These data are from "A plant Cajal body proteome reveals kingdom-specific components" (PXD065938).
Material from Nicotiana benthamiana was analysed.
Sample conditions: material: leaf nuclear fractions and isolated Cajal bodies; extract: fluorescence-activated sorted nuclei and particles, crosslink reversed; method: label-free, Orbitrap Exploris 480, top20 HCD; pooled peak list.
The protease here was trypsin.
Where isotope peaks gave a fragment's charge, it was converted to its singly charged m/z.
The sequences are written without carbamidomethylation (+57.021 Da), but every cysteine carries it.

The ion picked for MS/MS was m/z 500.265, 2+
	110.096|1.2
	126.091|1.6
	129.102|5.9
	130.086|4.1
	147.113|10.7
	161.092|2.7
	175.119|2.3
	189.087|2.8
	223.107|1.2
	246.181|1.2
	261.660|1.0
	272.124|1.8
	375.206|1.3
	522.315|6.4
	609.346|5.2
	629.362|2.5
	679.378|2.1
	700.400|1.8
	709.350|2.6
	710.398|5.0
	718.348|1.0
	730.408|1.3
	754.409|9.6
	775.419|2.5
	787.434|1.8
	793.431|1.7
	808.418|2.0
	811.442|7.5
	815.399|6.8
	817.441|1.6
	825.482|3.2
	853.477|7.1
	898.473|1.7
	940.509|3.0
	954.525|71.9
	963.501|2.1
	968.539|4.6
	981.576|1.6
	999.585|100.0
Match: TSTTSPIHR (0.90)
Modified residues: none
Chemical formula: C41H70N14O15
Theoretical neutral mass: 998.5145 Da
Explained intensity: 13%
Cleavages seen: 6 of 8
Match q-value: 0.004
Measured neutral mass: 998.515 Da
Residues whose order the peaks leave open: P6-H8
Assigned peaks: 161.092 a2 | 175.119 y1 | 189.087 b2 | 261.660 y4 2+ | 272.124 b3-H2O | 522.315 y4 | 609.346 y5 | 710.398 y6 | 793.431 y7-H2O | 811.442 y7 | 898.473 y8